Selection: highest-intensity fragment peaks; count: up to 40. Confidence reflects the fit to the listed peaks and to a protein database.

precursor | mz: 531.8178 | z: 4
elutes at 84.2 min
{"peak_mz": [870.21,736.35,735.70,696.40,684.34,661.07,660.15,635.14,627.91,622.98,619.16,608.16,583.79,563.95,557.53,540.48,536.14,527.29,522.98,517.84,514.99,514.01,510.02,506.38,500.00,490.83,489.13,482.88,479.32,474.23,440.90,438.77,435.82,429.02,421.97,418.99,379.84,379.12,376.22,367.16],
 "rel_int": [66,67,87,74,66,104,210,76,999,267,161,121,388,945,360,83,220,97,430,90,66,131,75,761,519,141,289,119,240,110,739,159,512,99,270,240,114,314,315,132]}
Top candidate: [TMT6plex]-YLPGPLQDMFK[TMT6plex]K[TMT6plex], 99%
PTMs: a TMT 6/10/11-plex tag on the N-terminus, a TMT 6/10/11-plex tag on K11 and a TMT 6/10/11-plex tag on K12; Monoisotopic mass: 2123.2422 Da; Mass error: -0.0 ppm; Bonds covered: 9 of 11; Residues whose order the peaks leave open: Y1-L2, P3-G4
Labelled peaks: y1 at 376.22 | y6 3+ at 418.99 | b6 2+ at 435.82 | y3 2+ at 440.90 | b7-H2O 2+ at 490.83 | b7 2+ at 500.00 | b2 or y4 2+ at 506.38 | prec-H2O 4+ at 527.29 | y10 3+ at 540.48 | b8 2+ at 557.53 | y5 2+ at 563.95 | b9 2+ at 622.98 | y6 2+ at 627.91 | b4 at 660.15 | b4 M+1 at 661.07 | y7 2+ at 684.34 | b10 2+ at 696.40

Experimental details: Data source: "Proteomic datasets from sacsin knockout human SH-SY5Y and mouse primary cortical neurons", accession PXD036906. The material is from Mus musculus. Enzyme used for proteolysis: trypsin. Ion dissociation was performed by CID. Expect fragment mass errors of up to 0.5 m/z.